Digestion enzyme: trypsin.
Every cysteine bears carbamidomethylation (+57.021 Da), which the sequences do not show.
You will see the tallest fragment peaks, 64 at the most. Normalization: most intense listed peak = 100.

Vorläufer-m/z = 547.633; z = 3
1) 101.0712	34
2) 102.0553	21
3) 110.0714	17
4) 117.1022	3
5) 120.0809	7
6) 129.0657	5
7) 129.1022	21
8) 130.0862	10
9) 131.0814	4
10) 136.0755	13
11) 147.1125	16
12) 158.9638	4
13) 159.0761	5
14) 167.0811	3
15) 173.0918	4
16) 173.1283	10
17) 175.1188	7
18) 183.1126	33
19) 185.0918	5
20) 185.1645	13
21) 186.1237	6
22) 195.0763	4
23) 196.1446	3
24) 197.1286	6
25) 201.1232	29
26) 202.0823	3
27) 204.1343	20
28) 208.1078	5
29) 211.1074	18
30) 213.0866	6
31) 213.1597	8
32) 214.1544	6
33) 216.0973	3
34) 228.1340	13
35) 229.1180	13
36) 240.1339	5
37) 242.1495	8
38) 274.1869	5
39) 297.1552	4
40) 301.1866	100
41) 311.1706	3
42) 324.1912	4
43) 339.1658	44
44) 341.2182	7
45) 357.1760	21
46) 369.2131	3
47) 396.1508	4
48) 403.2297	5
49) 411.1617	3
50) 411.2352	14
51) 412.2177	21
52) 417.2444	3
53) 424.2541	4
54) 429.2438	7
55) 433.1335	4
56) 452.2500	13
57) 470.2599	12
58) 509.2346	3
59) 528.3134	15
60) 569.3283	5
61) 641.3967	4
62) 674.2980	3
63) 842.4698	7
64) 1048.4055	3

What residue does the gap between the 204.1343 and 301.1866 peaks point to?
Observed difference: 97.0523. Matching residue: proline (P). Residue mass: 97.0528.

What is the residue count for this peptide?
16 residues in total.

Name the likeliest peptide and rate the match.
EVQLVETGGSLVQPGK
ID confidence: 99%

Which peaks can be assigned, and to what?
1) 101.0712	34 [immonium Q]
2) 102.0553	21 [a1]
3) 110.0714	17 [?]
4) 117.1022	3 [?]
5) 120.0809	7 [?]
6) 129.0657	5 [?]
7) 129.1022	21 [y1-H2O]
8) 130.0862	10 [y1-NH3]
9) 131.0814	4 [internal-TG-CO]
10) 136.0755	13 [?]
11) 147.1125	16 [y1]
12) 158.9638	4 [?]
13) 159.0761	5 [internal-TG]
14) 167.0811	3 [?]
15) 173.0918	4 [?]
16) 173.1283	10 [?]
17) 175.1188	7 [?]
18) 183.1126	33 [?]
19) 185.0918	5 [?]
20) 185.1645	13 [internal-LV-CO]
21) 186.1237	6 [y2-H2O]
22) 195.0763	4 [?]
23) 196.1446	3 [?]
24) 197.1286	6 [?]
25) 201.1232	29 [a2]
26) 202.0823	3 [internal-GGS]
27) 204.1343	20 [y2]
28) 208.1078	5 [?]
29) 211.1074	18 [b2-H2O]
30) 213.0866	6 [?]
31) 213.1597	8 [internal-LV]
32) 214.1544	6 [internal-QL-CO]
33) 216.0973	3 [internal-TGG]
34) 228.1340	13 [internal-VQ]
35) 229.1180	13 [b2]
36) 240.1339	5 [?]
37) 242.1495	8 [internal-QL]
38) 274.1869	5 [?]
39) 297.1552	4 [?]
40) 301.1866	100 [y3]
41) 311.1706	3 [?]
42) 324.1912	4 [?]
43) 339.1658	44 [b3-H2O]
44) 341.2182	7 [internal-VQL]
45) 357.1760	21 [b3]
46) 369.2131	3 [?]
47) 396.1508	4 [?]
48) 403.2297	5 [?]
49) 411.1617	3 [?]
50) 411.2352	14 [y4-H2O]
51) 412.2177	21 [y4-NH3]
52) 417.2444	3 [?]
53) 424.2541	4 [?]
54) 429.2438	7 [y4]
55) 433.1335	4 [?]
56) 452.2500	13 [b4-H2O]
57) 470.2599	12 [b4]
58) 509.2346	3 [?]
59) 528.3134	15 [y5]
60) 569.3283	5 [b5]
61) 641.3967	4 [y6]
62) 674.2980	3 [?]
63) 842.4698	7 [y9]
64) 1048.4055	3 [?]

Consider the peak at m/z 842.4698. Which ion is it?
m/z 842.4698 is identified as y9, representing the last 9 residues (GGSLVQPGK), charge 1+.

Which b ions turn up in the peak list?
b2, b3, b4 and b5.

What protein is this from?
Ig-like domain-containing protein (A0ABK0LMD1), residues 8 to 23.

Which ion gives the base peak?
The signal at m/z 301.1866 is annotated y3: the last 3 residues (PGK), charge 1+.